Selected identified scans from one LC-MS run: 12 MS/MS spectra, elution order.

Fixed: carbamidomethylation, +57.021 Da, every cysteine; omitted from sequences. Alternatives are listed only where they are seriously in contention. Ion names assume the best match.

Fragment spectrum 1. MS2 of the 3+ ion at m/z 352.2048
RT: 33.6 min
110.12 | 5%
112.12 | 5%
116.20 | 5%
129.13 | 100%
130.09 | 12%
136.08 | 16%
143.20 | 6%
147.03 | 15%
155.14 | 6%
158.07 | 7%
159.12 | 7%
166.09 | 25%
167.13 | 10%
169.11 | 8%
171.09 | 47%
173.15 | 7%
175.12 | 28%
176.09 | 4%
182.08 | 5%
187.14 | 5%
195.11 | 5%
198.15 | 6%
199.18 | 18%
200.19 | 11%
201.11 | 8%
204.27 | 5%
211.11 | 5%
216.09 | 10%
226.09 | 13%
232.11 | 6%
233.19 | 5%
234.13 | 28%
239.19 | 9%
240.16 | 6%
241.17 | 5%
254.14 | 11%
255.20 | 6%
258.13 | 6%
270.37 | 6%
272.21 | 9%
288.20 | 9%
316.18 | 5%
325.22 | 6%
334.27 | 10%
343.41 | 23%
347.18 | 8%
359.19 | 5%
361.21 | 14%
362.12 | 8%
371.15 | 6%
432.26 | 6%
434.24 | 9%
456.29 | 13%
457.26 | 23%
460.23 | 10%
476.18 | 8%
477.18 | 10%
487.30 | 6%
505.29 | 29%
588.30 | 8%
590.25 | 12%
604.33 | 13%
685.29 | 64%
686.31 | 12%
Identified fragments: 175.12: y1 +R | 361.21: y3 +GE | 460.23: y4 +V | 588.30: y5 +Q | 685.29: y6 +P | 343.41: y6 2+ | 171.09: b2 +IG | 234.13: b5 2+ +AKP | 158.07: y1-NH3 | 334.27: y6-H2O 2+ | 143.20: a2 | 686.31: y6 isotope
Candidates:
- IGAKPQVGER: 99%

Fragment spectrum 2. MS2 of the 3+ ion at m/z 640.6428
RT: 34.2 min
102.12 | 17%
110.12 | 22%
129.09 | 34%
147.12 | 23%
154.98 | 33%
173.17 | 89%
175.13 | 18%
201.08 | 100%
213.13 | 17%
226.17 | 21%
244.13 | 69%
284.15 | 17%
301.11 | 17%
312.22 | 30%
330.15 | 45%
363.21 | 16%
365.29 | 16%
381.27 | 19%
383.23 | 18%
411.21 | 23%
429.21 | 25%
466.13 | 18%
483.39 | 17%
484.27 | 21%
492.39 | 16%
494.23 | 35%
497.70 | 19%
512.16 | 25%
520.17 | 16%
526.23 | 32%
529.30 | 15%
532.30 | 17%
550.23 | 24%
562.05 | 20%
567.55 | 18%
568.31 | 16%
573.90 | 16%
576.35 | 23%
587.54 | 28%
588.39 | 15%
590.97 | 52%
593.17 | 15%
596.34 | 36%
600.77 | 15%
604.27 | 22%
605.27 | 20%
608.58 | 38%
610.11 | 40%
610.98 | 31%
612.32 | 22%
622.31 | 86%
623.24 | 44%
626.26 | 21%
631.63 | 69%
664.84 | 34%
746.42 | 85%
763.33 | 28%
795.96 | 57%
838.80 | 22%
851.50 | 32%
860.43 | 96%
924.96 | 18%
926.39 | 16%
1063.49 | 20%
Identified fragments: 147.12: y1 +K | 244.13: y2 +P | 626.26: y5 +RPE | 763.33: y6 +H | 926.39: y7 +Y | 1063.49: y8 +H | 532.30: y8 2+ | 596.34: y9 2+ +Q | 664.84: y10 2+ +H | 746.42: y11 2+ +Y | 795.96: y12 2+ +V | 860.43: y13 2+ +E | 924.96: y14 2+ +E | 201.08: b2 +AE | 330.15: b3 +E | 365.29: b6 2+ +VYH | 497.70: b8 2+ +QH | 838.80: b13 2+ | 129.09: y1-H2O | 226.17: y2-H2O | 411.21: b4-H2O | 173.17: a2 | 429.21: b4 or b7 2+ | 110.12: H immonium
Candidates:
- AEEVYHQHYHRPEPK: 99%

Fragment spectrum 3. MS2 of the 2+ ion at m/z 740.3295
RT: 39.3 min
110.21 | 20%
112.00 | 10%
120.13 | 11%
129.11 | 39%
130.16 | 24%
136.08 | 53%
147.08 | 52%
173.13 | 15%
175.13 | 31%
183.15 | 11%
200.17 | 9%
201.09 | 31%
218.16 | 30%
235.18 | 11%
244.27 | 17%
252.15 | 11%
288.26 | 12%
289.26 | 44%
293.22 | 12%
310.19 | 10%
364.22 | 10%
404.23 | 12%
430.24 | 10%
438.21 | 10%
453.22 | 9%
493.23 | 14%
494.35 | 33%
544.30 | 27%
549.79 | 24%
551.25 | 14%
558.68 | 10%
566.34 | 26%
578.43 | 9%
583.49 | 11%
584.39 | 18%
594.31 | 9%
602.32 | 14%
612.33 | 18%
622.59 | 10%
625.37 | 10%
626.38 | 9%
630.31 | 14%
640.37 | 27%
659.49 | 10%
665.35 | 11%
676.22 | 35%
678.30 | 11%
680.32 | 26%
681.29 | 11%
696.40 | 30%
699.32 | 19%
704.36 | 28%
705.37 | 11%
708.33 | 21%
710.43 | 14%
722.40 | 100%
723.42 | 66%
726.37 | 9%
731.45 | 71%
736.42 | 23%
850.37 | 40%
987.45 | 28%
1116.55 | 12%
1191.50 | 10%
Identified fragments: 147.08: y1 +K | 218.16: y2 +A | 289.26: y3 +A | 404.23: y4 +D | 551.25: y5 +F | 665.35: y6 +N | 736.42: y7 +A | 850.37: y8 +N | 987.45: y9 +H | 494.35: y9 2+ | 1116.55: y10 +E | 640.37: y11 2+ +Y | 676.22: y12 2+ +A | 201.09: b2 +EA | 364.22: b3 +Y | 493.23: b4 +E | 630.31: b5 +H | 1191.50: b10 | 129.11: y1-H2O | 200.17: y2-H2O | 183.15: b2-H2O | 612.33: b5-H2O | 726.37: b6-H2O | 173.13: a2 | 602.32: a5 | 731.45: p-H2O 2+ | 110.21: H immonium | 120.13: F immonium | 136.08: Y immonium
Candidates:
- EAYEHNANFDAAK: 99%

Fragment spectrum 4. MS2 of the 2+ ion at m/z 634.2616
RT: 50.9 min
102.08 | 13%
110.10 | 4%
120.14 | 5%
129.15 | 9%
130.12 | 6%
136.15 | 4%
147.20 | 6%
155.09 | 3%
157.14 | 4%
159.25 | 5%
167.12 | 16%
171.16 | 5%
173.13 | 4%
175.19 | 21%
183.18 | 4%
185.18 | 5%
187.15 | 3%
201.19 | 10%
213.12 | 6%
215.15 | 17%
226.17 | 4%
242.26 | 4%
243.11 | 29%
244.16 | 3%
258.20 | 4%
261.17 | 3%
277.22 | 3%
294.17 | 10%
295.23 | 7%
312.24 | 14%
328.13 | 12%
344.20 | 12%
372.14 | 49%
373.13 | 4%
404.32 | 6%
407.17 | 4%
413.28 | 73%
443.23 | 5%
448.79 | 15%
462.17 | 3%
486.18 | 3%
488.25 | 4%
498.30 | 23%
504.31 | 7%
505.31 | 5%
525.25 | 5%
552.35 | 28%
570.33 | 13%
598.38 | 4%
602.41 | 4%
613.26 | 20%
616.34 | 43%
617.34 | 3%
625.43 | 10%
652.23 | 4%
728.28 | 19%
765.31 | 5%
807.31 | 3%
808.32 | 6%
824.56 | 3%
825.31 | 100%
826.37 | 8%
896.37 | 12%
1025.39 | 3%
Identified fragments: 175.19: y1 +R | 312.24: y2 +H | 498.30: y3 +W | 613.26: y4 +D | 728.28: y5 +D | 825.31: y6 +P | 413.28: y6 2+ | 896.37: y7 +A | 448.79: y7 2+ | 1025.39: y8 +E | 243.11: b2 +(-17.03)-QM | 372.14: b3 +E | 443.23: b4 +A | 157.14: y1-H2O | 294.17: y2-H2O | 807.31: y6-H2O | 808.32: y6-NH3 | 226.17: b2-NH3 | 215.15: a2 | 344.20: a3 | 625.43: p-H2O 2+ | 110.10: H immonium | 159.25: W immonium | 373.13: b3 isotope | 826.37: y6 isotope
Candidates:
- (-17.03)-QMEAPDDWHR: 99%

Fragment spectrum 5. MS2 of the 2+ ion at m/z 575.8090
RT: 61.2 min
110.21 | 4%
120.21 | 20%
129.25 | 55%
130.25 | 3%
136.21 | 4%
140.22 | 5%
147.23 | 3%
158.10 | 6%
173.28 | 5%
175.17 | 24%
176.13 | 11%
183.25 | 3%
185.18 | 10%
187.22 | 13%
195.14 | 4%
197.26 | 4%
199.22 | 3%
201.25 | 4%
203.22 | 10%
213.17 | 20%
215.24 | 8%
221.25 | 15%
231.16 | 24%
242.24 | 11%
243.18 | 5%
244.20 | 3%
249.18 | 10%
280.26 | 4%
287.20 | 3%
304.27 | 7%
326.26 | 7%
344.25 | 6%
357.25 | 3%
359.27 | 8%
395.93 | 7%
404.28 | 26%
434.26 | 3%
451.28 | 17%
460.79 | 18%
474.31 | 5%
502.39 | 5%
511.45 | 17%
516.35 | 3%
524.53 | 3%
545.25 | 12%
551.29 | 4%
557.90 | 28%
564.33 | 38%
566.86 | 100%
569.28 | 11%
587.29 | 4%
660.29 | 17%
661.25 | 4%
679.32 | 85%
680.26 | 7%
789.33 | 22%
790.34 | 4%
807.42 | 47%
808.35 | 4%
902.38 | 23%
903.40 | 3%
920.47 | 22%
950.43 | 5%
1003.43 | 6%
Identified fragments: 175.17: y1 +R | 304.27: y2 +E | 451.28: y3 +F | 564.33: y4 +L | 679.32: y5 +D | 807.42: y6 +K | 404.28: y6 2+ | 920.47: y7 +L | 460.79: y7 2+ | 511.45: y8 2+ +T | 231.16: b2 +ET | 344.25: b3 +L | 587.29: b5 +KD | 158.10: y1-NH3 | 287.20: y2-NH3 | 434.26: y3-NH3 | 213.17: b2-H2O | 326.26: b3-H2O | 569.28: b5-H2O | 203.22: a2 | 566.86: p-H2O 2+ | 120.21: F immonium | 680.26: y5 isotope | 808.35: y6 isotope
Candidates:
- ETLKDLFER: 99%

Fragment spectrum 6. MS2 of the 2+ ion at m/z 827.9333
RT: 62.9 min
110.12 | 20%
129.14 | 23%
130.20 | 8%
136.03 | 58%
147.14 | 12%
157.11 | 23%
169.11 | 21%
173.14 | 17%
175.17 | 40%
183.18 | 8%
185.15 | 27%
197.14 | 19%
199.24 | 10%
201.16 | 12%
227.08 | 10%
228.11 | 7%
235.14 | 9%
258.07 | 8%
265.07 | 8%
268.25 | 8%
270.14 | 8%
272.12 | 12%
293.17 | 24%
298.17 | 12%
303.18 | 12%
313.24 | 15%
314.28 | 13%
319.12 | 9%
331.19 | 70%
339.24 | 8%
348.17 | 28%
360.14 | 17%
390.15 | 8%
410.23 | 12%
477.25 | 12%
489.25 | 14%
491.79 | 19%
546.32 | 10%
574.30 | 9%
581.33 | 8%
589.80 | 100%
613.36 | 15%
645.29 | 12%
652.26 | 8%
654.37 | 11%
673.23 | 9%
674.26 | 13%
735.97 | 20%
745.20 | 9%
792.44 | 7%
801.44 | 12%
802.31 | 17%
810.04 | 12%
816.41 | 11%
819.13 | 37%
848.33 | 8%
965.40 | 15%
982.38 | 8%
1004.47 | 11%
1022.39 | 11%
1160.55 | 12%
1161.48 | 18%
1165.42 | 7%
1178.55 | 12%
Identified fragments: 175.17: y1 +R | 331.19: y2 +R | 410.23: y6 2+ | 982.38: y7 +Y | 491.79: y7 2+ | 1178.55: y9 +PV | 589.80: y9 2+ | 654.37: y10 2+ +E | 735.97: y11 2+ +Y | 792.44: y12 2+ +L | 185.15: b2 +AL | 348.17: b3 +Y | 477.25: b4 +E | 574.30: b5 +P | 673.23: b6 +V | 313.24: y2-H2O | 801.44: y6-H2O | 1160.55: y9-H2O | 546.32: a5 | 157.11: a2 or y1-H2O | 819.13: p-H2O 2+ | 136.03: Y immonium
Candidates:
- ALYEPVYPLYDRR: 99%

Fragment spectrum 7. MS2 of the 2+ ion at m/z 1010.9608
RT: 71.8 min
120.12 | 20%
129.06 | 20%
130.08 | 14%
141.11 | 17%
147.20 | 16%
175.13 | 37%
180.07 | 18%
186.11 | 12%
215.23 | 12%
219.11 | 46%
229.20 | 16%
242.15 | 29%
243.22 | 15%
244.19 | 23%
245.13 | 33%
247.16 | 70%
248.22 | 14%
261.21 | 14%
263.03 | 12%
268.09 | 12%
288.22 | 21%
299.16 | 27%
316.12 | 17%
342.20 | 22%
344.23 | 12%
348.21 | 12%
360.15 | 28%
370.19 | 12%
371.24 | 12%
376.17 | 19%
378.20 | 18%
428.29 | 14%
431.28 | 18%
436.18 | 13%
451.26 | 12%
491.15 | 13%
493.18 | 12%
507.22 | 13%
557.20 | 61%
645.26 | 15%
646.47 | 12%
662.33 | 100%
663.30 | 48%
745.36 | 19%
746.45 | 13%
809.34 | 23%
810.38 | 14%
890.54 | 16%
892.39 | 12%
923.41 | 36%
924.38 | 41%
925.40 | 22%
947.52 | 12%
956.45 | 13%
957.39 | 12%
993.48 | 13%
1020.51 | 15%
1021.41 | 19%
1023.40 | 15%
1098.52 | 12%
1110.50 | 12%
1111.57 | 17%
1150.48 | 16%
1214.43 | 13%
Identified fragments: 175.13: y1 +R | 288.22: y2 +L | 451.26: y3 +Y | 662.33: y5 +PN | 809.34: y6 +M(+15.99) | 956.45: y7 +F | 247.16: b2 +VF | 360.15: b3 +I | 507.22: b4 +M(+15.99) | 229.20: b2-H2O | 342.20: b3-H2O | 219.11: a2 | 120.12: F immonium | 663.30: y5 isotope | 810.38: y6 isotope
Candidates:
- VFIM(+15.99)DDAEQFM(+15.99)PNYLR: 99%

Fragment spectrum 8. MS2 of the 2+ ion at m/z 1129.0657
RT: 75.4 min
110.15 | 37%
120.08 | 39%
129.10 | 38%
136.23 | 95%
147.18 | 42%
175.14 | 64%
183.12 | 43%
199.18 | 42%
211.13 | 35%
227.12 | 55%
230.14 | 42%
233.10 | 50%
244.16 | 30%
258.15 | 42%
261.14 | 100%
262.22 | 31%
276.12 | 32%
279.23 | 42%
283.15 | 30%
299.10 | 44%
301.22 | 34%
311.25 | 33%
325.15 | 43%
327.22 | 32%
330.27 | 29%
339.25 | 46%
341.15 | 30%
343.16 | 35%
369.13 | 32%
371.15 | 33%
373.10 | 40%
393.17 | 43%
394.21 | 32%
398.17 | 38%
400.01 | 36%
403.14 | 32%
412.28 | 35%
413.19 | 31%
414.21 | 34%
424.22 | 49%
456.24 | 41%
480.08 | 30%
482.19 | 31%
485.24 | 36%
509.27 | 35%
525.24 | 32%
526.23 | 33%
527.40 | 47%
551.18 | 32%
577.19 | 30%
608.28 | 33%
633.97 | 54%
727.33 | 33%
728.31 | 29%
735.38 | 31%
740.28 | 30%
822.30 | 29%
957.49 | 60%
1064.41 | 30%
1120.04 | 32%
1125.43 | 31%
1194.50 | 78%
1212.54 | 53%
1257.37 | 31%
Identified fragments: 175.14: y1 +R | 957.49: y8 | 1125.43: y10 +PA | 1212.54: y11 +S | 227.12: b2 +LL | 456.24: b5 +ASA | 527.40: b6 +A | 509.27: b6-H2O | 608.28: b7-H2O | 199.18: a2 | 1120.04: p-H2O 2+
Candidates:
- LLASAAVSCGDSPAPLILCGER: 90%

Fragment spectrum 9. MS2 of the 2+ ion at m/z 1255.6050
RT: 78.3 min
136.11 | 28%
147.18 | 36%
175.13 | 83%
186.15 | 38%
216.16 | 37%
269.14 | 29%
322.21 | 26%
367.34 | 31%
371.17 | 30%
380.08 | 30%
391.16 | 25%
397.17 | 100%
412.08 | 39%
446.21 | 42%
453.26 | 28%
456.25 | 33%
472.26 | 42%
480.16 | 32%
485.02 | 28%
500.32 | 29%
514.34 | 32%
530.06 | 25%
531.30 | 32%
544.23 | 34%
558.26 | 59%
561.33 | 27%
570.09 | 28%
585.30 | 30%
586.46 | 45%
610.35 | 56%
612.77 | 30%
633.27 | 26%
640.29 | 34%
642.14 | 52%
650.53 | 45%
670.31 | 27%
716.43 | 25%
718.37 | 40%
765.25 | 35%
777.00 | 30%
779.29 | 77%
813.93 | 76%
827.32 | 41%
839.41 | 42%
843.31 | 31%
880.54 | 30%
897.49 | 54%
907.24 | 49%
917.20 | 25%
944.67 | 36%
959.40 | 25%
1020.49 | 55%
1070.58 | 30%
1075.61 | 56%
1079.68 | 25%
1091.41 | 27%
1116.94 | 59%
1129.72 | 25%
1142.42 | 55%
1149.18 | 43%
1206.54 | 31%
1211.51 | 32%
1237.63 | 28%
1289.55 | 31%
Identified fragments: 175.13: y1 +R | 322.21: y2 +M(+15.99) | 650.53: y5 +NTL | 779.29: y6 +E | 907.24: y7 +Q | 1020.49: y8 +L | 1206.54: y10 +GE | 1149.18: y20 2+ | 610.35: b6 | 633.27: y5-NH3 | 827.32: b8-NH3 | 186.15: a2
Candidates:
- NVPNGQM(+15.99)SSLIFGELQENTLM(+15.99)R: 90%

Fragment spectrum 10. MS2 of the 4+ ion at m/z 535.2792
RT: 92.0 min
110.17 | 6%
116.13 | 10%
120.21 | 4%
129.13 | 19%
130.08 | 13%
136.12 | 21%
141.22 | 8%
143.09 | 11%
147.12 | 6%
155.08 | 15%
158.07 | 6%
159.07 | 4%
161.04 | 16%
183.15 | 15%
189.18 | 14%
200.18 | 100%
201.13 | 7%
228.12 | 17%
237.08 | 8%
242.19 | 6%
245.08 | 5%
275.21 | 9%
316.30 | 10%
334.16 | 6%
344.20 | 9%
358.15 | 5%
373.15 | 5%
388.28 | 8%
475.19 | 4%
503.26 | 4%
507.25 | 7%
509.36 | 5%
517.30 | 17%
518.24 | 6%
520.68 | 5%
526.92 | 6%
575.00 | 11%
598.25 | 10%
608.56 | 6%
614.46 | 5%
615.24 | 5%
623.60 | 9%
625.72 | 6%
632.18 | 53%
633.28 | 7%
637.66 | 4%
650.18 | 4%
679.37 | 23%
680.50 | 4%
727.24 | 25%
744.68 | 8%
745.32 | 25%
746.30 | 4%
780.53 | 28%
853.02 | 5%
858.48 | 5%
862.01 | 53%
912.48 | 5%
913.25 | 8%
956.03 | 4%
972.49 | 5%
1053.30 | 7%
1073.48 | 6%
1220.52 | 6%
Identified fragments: 147.12: y1 +K | 275.21: y2 +K | 388.28: y3 +L | 517.30: y4 +E | 373.15: y6 2+ +LD | 858.48: y7 +L | 972.49: y8 +N | 1073.48: y9 +T | 1220.52: y10 +F | 679.37: y11 2+ +H | 780.53: y13 2+ +AM | 862.01: y14 2+ +Y | 912.48: y15 2+ +T | 956.03: y16 2+ +S | 228.12: b2 +NI | 650.18: b6 | 853.02: y14-H2O 2+ | 200.18: a2 | 129.13: y1-H2O or y2-H2O 2+ | 575.00: y14 3+ or b10-H2O 2+ | 744.68: y12 2+ or b13-H2O 2+ | 110.17: H immonium | 136.12: Y immonium | 518.24: y4 isotope
Candidates:
- NISTYAMHFTNLLDELKK: 99%

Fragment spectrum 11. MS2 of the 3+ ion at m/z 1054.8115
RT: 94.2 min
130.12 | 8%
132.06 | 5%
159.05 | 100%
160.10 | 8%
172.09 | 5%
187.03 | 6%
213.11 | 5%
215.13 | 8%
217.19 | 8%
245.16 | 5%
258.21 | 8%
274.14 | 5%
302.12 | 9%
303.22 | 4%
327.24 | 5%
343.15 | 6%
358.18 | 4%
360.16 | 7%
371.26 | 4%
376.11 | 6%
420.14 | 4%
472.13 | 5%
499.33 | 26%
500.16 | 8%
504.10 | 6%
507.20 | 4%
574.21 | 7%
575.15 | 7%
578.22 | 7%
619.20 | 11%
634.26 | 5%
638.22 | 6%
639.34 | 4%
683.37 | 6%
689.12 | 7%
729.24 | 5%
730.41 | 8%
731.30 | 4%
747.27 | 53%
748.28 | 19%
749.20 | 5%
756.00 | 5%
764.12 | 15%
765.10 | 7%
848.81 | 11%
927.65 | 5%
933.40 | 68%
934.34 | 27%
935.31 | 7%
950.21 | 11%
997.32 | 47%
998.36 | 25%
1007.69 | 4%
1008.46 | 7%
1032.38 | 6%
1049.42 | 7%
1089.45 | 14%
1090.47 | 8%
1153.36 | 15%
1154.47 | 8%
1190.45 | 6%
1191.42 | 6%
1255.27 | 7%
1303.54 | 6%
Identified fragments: 420.14: y4 | 638.22: y6 +M(+15.99)A | 997.32: y9 +PFD | 499.33: y9 2+ | 1153.36: y11 +GV | 358.18: b3 +LPM(+15.99) | 472.13: b4 +N | 619.20: b5 +F | 747.27: b6 +Q | 848.81: b14 2+ | 215.13: y2-NH3 | 302.12: y3-NH3 | 729.24: b6-H2O | 159.05: W immonium | 748.28: b6 isotope | 998.36: y9 isotope | 1154.47: y11 isotope
Candidates:
- LPM(+15.99)NFQPYDSDADWVITGVPFDM(+15.99)ATSGR: 90%

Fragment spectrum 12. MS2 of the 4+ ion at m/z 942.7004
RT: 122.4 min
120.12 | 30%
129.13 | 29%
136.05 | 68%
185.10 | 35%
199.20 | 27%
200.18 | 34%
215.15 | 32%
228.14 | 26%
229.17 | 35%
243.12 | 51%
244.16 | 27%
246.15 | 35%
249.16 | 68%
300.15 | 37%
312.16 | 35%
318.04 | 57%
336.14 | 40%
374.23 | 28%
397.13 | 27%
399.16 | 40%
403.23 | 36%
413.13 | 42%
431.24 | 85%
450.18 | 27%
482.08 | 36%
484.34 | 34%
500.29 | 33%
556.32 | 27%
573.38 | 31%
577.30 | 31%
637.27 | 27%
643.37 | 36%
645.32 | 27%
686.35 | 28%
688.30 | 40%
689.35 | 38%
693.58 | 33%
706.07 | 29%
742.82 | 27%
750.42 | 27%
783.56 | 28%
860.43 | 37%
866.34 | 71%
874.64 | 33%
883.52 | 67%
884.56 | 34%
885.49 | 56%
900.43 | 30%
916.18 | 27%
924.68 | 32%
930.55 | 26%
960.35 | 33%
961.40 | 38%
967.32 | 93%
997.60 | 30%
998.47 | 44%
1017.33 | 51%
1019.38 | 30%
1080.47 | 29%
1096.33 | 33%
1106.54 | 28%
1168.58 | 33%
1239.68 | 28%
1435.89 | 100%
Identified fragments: 246.15: y2 +AR | 706.07: y6 | 866.34: y7 +C | 967.32: y8 +T | 484.34: y8 2+ | 1080.47: y9 +L | 431.24: b4 | 643.37: b6 +LV | 900.43: b8 +QE | 228.14: y2-H2O | 120.12: F immonium | 136.05: Y immonium
Candidates:
- FPSVLVQELVDYIGQSHYLPGDETLTCDESEAR: 90%

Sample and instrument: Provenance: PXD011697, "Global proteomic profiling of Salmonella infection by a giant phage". This sample is of Salmonella phage SPN3US origin. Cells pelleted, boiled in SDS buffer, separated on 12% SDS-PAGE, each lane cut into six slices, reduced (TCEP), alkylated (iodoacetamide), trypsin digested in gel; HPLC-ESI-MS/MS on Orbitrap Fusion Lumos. The sample: material: cells; medium: M9CA medium with glucose. Protease used: trypsin. MS/MS acquired on Orbitrap Fusion Lumos. Fragments were measured at unit resolution, so match them within 0.5 m/z.